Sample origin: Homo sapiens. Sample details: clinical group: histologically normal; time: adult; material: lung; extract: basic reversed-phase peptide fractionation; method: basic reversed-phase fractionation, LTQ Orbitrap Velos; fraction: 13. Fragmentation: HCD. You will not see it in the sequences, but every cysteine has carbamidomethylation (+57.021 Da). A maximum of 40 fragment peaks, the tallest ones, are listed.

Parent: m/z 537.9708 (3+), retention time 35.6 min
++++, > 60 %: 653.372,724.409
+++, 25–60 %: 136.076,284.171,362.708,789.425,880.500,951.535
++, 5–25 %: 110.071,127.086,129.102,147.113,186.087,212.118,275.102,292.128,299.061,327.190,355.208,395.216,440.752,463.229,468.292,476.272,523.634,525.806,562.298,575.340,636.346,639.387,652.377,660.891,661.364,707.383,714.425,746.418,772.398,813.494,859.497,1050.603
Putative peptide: [+43.0058]-YQKVVAGVANALAHK
Probability correct: 98%
Share of listed intensity explained: 82%; Bond coverage: 12 of 14; Stretches of unproven order: Y1-Q2, N10-A11
Explained peaks: imm H at 110.07, y1-H2O at 129.10, imm Y at 136.08, y1 at 147.11, internal-AN at 186.09, y2 at 284.17, y6(2+) at 327.19, y3 at 355.21, y7(2+) at 362.71, b7(2+) at 395.22, y9(2+) at 440.75, b3 at 463.23, y4 at 468.29, y10(2+) at 476.27, y11(2+) at 525.81, b4 at 562.30, y12(2+) at 575.34, y6-NH3 at 636.35, y13(2+) at 639.39, y6 at 653.37, b5 at 661.36, y7-NH3 at 707.38, y7 at 724.41, b7-NH3 at 772.40, b7 at 789.43, y9 at 880.50, y10 at 951.54, y11 at 1050.60